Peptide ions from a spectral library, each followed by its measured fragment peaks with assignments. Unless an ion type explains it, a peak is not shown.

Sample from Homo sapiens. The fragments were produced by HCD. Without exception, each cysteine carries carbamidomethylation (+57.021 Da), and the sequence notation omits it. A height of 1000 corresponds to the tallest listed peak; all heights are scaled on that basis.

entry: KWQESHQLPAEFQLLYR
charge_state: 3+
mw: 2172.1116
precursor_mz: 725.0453
masses: [110.071,120.081,141.102,159.091,169.097,175.119,298.141,338.182,398.693,451.267,454.204,462.719,519.262,564.352,568.809,692.411,839.479,924.438,968.521,1023.017,1037.513,1039.553,1136.609,1249.696]
heights: [58,56,49,62,86,70,70,75,82,64,80,636,210,107,330,110,174,77,159,71,204,196,1000,124]
assignment: ["immonium H","immonium F","internal PA-CO","immonium W","internal PA","y1","internal PAE","y2","b6++","y3","b7-NH3++","b7++","b8++","y4","y9++","y5","y6","b7","y7","y16++","b8","y8","y9","y10"]
Confidence: 0.99

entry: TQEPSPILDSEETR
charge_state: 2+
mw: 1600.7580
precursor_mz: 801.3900
masses: [185.093,212.103,213.087,230.114,276.169,342.132,359.157,530.274,621.284,622.313,736.307,849.396,962.494,1059.535,1243.622,1372.665]
heights: [33,41,46,697,52,65,332,265,189,180,279,254,64,351,1000,235]
assignment: ["internal PS","b2-H2O","b2-NH3","b2","y2","b3-NH3","b3","y9++","y5","y11++","y6","y7","y8","y9","y11","y12"]
Confidence: 0.99

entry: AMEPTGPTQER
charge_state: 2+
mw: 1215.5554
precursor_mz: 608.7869
masses: [171.113,175.091,175.120,181.098,199.108,203.086,304.162,332.129,432.220,443.225,533.269,630.323,687.346,788.389,885.446,996.474,1014.485]
heights: [125,540,189,38,151,432,41,54,66,135,42,305,662,338,1000,110,107]
assignment: ["internal PT-CO","a2","y1","internal PT-H2O","internal PT","b2","y2","b3","y3","y8++","y4","y5","y6","y7","y8","y9-H2O","y9"]
Confidence: 0.99

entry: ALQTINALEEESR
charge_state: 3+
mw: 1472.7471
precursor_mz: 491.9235
masses: [157.134,175.119,185.129,187.144,215.140,262.152,391.196,396.225,509.312,520.237,623.355,631.267,636.812,641.363,649.280,694.392,695.377,712.400,762.363,833.401,947.443]
heights: [282,90,149,41,39,266,178,55,102,438,35,174,31,102,1000,100,91,158,211,102,101]
assignment: ["a2","y1","b2","internal TI-CO","internal TI","y2","y3","b4-H2O","b5-H2O","y4","b6-H2O","y5-H2O","y11-NH3++","b6","y5","b7-H2O","b7-NH3","b7","y6","y7","y8"]
Confidence: 0.99